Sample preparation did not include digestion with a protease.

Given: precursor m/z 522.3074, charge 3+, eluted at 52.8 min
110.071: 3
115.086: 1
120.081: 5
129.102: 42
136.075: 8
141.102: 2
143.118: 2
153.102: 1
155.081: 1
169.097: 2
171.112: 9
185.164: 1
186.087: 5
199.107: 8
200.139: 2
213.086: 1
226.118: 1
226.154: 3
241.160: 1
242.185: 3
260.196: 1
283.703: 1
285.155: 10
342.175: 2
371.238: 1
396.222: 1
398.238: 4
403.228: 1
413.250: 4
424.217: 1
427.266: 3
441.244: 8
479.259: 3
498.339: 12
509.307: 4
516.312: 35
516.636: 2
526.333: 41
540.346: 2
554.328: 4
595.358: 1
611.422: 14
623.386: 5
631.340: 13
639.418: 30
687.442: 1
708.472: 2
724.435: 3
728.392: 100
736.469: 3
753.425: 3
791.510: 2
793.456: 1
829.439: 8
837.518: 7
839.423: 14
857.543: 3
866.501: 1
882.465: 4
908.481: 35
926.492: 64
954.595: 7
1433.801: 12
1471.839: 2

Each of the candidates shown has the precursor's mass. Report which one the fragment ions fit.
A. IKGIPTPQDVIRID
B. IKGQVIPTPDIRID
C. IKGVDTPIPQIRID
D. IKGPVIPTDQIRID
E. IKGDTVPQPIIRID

It's B: IKGQVIPTPDIRID.

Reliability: confident, 99%
Explained peaks: 141.102 b3-H2O^2; 171.112 int PT-CO; 186.087 int GQ; 199.107 int PT; 213.086 int PD; 242.185 b2; 285.155 int GQV; 398.238 int GQVI; 403.228 y3; 413.250 int KGQV; 427.266 b4; 498.339 a5; 509.307 b5-NH3; 516.312 y4; 526.333 b5; 595.358 int PDIRI; 611.422 a6; 631.340 y5; 639.418 b6; 708.472 a7; 728.392 y6; 736.469 b7; 829.439 y7; 837.518 b8; 908.481 y8-H2O; 926.492 y8; 1433.801 y13-H2O